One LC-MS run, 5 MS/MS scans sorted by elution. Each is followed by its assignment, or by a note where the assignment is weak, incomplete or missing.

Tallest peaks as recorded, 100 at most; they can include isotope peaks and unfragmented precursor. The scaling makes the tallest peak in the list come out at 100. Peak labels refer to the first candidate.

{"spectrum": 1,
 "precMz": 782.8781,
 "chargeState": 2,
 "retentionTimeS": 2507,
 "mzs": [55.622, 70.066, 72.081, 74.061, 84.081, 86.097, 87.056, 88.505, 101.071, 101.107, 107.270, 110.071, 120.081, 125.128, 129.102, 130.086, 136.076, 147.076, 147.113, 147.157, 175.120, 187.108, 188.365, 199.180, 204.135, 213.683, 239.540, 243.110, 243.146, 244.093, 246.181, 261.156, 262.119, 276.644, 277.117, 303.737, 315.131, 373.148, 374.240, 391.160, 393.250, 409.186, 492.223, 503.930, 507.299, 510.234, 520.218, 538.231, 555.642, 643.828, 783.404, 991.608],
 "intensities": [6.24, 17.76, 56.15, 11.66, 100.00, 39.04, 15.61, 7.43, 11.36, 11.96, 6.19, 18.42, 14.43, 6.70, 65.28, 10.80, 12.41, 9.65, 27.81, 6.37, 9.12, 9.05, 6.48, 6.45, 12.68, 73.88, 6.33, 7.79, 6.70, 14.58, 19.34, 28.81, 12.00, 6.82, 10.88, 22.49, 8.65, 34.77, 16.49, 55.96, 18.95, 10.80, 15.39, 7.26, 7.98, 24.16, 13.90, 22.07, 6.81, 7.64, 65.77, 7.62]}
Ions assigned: y1 +K (147.11) | y2 +G (204.14) | y3 +G (261.16) | y4 +L (374.24) | b2 +KN (243.15) | y1-H2O (129.10) | y1-NH3 (130.09) | y2-NH3 (187.11) | a1 (101.11) | internal-NEA (315.13) | imm V (72.08) | imm K-NH3 (84.08) | imm L/I (86.10) | imm N (87.06) | imm Q (101.07)
Proposed peptides: {"KNEAQQVM[Oxidation]DMLGGK": "favoured", "KNEAQQVMDM[Oxidation]LGGK": "outside chance"}
The fragments leave the site open.
Species: Fructobacillus tropaeoli | Measured neutral mass: 1563.742 Da

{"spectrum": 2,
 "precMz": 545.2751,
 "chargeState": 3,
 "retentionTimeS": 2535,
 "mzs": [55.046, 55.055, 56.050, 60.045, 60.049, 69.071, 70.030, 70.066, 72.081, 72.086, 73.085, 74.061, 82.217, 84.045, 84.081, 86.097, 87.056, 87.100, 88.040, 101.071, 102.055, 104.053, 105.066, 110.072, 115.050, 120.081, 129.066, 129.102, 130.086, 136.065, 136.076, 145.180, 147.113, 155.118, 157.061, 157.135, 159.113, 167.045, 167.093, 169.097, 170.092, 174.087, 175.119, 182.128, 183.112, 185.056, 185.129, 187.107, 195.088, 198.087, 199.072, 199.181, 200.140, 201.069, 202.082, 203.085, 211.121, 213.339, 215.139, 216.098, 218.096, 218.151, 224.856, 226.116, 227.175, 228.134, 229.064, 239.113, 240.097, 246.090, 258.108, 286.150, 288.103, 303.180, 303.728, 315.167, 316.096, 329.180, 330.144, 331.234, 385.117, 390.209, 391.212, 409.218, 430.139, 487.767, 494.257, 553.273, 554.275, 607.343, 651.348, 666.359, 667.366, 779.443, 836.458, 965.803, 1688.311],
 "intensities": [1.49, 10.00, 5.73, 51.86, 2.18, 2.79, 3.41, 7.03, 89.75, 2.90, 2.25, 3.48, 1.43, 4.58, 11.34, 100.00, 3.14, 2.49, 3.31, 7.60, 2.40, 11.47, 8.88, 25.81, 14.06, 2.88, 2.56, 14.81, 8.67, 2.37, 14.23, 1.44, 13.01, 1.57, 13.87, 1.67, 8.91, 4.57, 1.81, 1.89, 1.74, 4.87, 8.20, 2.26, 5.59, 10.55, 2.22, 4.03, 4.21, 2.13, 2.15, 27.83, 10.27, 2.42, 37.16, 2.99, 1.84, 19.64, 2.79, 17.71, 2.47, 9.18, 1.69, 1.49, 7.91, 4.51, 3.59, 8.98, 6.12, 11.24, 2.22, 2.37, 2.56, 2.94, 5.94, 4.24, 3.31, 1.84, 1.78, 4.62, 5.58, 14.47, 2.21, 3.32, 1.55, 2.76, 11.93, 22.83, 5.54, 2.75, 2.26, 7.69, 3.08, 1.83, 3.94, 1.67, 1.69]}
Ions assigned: y1 +R (175.12) | y2 +Q (303.18) | y3 +S (390.21) | y4 +Y (553.27) | y5 +I (666.36) | y6 +L (779.44) | y7 +G (836.46) | y11^2 (651.35) | b2 +SN (202.08) | y2-NH3 (286.15) | b2-NH3 (185.06) | b3-NH3 (316.10) | b4-NH3 (430.14) | a1 (60.05) | a2 (174.09) | internal-HG-CO (167.09) | internal-HG (195.09) | internal-SQ-H2O (198.09) | internal-LI-CO (199.18) | internal-NL-CO (200.14) | internal-TH-CO (211.12) | internal-LT (215.14) | internal-SQ (216.10) | internal-NM-CO (218.10) | internal-LI (227.18) | internal-NL (228.13) | internal-TH (239.11) | internal-NM (246.09) | internal-NLT (329.18) | internal-LTHG (409.22) | imm T (74.06) | imm Q-NH3 (84.05) | imm L/I (86.10) | imm N (87.06) | imm Q (101.07) | imm M (104.05) | imm H (110.07) | imm Y (136.08) | imm L/I isotope (87.10) | b2 isotope (203.09) | y3 isotope (391.21) | y4 isotope (554.28) | y5 isotope (667.37)
Proposed peptides: {"SNMNLTHGLIYSQR": "secure"}
Backbone bonds with an ion: 9 of 13 | Measured neutral mass: 1632.803 Da | Order not fixed by the main ion series: S1-N2, N4-H7

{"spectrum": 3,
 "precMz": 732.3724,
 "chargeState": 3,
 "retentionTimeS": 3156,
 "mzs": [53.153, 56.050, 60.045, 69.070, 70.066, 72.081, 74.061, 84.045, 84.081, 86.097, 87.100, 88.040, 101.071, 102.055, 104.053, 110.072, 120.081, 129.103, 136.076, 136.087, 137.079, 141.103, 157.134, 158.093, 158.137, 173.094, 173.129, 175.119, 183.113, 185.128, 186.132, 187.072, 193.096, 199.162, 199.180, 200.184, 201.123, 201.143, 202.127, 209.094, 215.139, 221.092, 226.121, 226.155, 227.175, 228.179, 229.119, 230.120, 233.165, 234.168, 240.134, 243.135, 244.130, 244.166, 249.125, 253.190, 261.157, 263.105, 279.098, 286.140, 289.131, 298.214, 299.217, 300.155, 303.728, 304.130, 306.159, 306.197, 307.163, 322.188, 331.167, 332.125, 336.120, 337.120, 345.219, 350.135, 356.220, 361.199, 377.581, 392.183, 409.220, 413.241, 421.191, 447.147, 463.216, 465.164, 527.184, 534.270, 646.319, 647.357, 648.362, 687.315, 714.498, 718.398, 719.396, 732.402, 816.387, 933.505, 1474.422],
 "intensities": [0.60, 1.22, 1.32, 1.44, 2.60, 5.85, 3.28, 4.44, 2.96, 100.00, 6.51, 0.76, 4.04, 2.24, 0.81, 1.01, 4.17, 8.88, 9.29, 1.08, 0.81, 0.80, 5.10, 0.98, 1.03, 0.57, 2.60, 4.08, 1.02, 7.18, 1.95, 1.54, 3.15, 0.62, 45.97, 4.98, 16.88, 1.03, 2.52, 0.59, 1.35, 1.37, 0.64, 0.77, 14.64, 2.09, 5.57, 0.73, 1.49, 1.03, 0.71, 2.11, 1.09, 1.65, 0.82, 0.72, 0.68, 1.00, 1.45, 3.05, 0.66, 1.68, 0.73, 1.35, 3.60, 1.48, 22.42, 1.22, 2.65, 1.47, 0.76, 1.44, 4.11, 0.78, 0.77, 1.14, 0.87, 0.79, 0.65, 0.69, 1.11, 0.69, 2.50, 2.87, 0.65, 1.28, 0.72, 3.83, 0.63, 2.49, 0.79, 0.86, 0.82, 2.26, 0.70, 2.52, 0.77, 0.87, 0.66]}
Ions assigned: y1 +R (175.12) | y2 +M (306.16) | y3 +D (421.19) | y4 +L (534.27) | y5 +I (647.36) | y6 +A (718.40) | b2 +LI (227.18) | b3 +E (356.22) | b4 +G (413.24) | y1-NH3 (158.09) | y2-NH3 (289.13) | a2 (199.18) | internal-AI-CO (157.13) | internal-LS-CO (173.13) | internal-LS-H2O (183.11) | internal-AI (185.13) | internal-EG (187.07) | internal-GY-CO (193.10) | internal-LS (201.12) | internal-IE-CO (215.14) | internal-GY (221.09) | internal-DL (229.12) | internal-IE (243.14) | internal-DK (244.13) | internal-YD (279.10) | internal-AIL (298.21) | internal-IEG (300.16) | internal-EGY-H2O (332.13) | internal-GYD (336.12) | internal-EGY (350.14) | internal-YDL (392.18) | internal-IEGY (463.22) | internal-EGYD (465.16) | imm S (60.05) | imm E-H2O (84.05) | imm K-NH3 (84.08) | imm L/I (86.10) | imm D (88.04) | imm Q (101.07) | imm E (102.06) | imm M (104.05) | imm Y (136.08) | imm L/I isotope (87.10) | imm Y isotope (137.08) | internal-AI-CO isotope (158.14) | internal-AI isotope (186.13) | a2 isotope (200.18) | internal-LS isotope (202.13) | b2 isotope (228.18) | internal-DL isotope (230.12) | internal-AIL isotope (299.22) | y2 isotope (307.16) | internal-GYD isotope (337.12) | y5 isotope (648.36) | y6 isotope (719.40)
Proposed peptides: {"LIEGYDLSDKQSQAILDMR": "probable"}
Backbone bonds with an ion: 9 of 18 | Species: Fructobacillus tropaeoli | Measured neutral mass: 2194.095 Da | Order not fixed by the main ion series: Y5-Q13

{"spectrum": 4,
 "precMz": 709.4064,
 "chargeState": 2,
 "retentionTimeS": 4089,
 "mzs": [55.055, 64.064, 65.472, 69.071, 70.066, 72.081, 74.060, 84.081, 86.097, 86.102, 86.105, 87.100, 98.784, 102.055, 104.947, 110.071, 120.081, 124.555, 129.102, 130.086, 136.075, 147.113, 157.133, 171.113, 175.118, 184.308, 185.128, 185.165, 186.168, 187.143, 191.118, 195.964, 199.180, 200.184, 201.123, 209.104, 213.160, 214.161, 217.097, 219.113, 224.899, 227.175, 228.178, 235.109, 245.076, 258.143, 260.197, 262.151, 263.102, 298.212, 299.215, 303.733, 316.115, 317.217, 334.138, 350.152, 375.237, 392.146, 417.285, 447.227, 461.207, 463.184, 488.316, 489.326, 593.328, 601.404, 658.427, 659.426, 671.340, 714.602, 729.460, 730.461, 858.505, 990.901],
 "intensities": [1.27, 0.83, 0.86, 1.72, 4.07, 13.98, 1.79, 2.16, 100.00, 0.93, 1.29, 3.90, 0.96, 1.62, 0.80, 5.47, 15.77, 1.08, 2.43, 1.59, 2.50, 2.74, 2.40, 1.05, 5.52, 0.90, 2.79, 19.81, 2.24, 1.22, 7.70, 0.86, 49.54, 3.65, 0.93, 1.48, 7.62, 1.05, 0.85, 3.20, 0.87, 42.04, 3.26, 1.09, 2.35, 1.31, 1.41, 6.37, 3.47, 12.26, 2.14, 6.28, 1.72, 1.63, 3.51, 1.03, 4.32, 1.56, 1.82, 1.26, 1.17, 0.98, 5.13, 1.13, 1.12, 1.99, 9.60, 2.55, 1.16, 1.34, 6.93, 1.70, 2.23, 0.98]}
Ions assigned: y1 +R (175.12) | y2 +S (262.15) | y3 +L (375.24) | y4 +L (488.32) | y5 +L (601.40) | y6 +G (658.43) | y7 +A (729.46) | y8 +E (858.51) | b2 +LL (227.18) | b3 +A (298.21) | b6-H2O (671.34) | a2 (199.18) | internal-LA-CO (157.13) | internal-GL (171.11) | internal-LA (185.13) | internal-AF-CO (191.12) | internal-LS (201.12) | internal-AF (219.11) | internal-FD-CO (235.11) | internal-DE (245.08) | internal-FD (263.10) | internal-DEA (316.12) | internal-AFD (334.14) | internal-FDE (392.15) | internal-LAFD (447.23) | internal-AFDE (463.18) | imm L/I (86.10) | imm E (102.06) | imm F (120.08) | imm L/I isotope (87.10) | a2 isotope (200.18) | b2 isotope (228.18) | b3 isotope (299.22) | y6 isotope (659.43) | y7 isotope (730.46)
Proposed peptides: {"LLAFDEAGLLLSR": "secure"}
Backbone bonds with an ion: 10 of 12 | Measured neutral mass: 1416.798 Da | Order not fixed by the main ion series: F4-D5

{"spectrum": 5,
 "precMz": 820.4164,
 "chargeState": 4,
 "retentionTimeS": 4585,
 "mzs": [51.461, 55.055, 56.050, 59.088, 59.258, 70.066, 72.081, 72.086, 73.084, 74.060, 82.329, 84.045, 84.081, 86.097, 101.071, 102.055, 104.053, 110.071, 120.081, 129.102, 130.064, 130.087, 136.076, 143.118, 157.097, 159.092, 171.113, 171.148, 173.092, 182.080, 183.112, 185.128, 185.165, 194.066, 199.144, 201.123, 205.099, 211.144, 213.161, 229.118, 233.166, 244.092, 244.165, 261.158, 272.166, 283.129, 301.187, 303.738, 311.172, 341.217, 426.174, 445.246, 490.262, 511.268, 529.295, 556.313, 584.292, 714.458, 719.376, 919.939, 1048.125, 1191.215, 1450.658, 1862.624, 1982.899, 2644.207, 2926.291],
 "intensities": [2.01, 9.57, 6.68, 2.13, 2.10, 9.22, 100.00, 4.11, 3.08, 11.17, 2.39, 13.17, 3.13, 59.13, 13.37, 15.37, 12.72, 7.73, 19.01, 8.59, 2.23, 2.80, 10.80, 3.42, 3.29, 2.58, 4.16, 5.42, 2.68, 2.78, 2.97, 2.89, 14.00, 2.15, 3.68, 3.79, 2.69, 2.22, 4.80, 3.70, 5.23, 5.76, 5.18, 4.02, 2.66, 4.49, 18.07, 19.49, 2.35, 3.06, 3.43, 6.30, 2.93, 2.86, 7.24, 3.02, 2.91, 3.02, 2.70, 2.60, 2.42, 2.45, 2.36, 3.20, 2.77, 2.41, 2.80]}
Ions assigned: y1^2 +K (74.06) | y2 +P (244.17) | y3 +G (301.19) | y5 +LD (529.30) | b2 +VL (213.16) | b3 +Q (341.22) | b5 +DQ (584.29) | y1-H2O (129.10) | y1-NH3 (130.09) | a2 (185.17) | internal-VA-CO (143.12) | internal-GV (157.10) | internal-VA (171.11) | internal-AT (173.09) | internal-VE-CO (201.12) | internal-FG (205.10) | internal-VE (229.12) | internal-QD (244.09) | imm P (70.07) | imm V (72.08) | imm E-H2O (84.05) | imm K-NH3 (84.08) | imm L/I (86.10) | imm Q (101.07) | imm E (102.06) | imm M (104.05) | imm H (110.07) | imm F (120.08) | imm V isotope (73.08)
Proposed peptides: {"VLQDQFGVEVATMTTIHAFTSTQMILDGPK": "uncertain"}
Measured neutral mass: 3277.636 Da

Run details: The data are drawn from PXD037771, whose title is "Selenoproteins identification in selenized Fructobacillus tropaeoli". Taxonomy: Fructobacillus tropaeoli. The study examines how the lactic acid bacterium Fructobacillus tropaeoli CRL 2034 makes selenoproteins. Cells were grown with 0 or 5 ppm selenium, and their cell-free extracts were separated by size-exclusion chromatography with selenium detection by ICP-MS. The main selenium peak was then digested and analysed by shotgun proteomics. The sample: strain: CRL 2034; material: cell-free extract; medium: MRSf; time: 24 h growth; extract: size-exclusion chromatography selenium peak fraction, trypsin digest. Proteolytic enzyme: trypsin. The measurements used Q Exactive HF as the mass spectrometer and HCD for fragmentation.